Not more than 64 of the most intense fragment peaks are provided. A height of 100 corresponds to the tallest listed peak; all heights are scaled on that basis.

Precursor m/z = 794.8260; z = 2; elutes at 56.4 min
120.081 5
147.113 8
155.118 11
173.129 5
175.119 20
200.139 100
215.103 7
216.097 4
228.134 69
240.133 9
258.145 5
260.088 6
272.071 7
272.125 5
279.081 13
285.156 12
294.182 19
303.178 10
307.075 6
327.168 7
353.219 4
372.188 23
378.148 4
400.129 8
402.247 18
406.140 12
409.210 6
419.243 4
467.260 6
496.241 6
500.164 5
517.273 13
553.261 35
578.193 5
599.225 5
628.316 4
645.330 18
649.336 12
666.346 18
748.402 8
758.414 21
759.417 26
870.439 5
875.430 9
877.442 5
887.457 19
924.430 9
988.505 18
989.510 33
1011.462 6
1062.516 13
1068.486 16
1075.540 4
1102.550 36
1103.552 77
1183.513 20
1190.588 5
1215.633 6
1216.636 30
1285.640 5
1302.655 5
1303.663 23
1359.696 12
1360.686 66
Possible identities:
1. C[Pyro-carbamidomethyl]YVDGSEEIGSDFK: 75%
2. something unlisted: 25%
Precursor neutral mass: 1587.637 Da
Peak labels: 120.081 [imm. F], 147.113 [y1], 279.081 [a2], 294.182 [y2], 307.075 [b2], 378.148 [a3], 406.140 [b3], 409.210 [y3], 496.241 [y4], 553.261 [y5], 578.193 [b5], 666.346 [y6], 924.430 [y8], 1011.462 [y9], 1068.486 [y10], 1183.513 [y11]

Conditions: This sample is of Homo sapiens origin. The peptides come from proteins digested with trypsin. Instrument for these spectra: Q Exactive HF.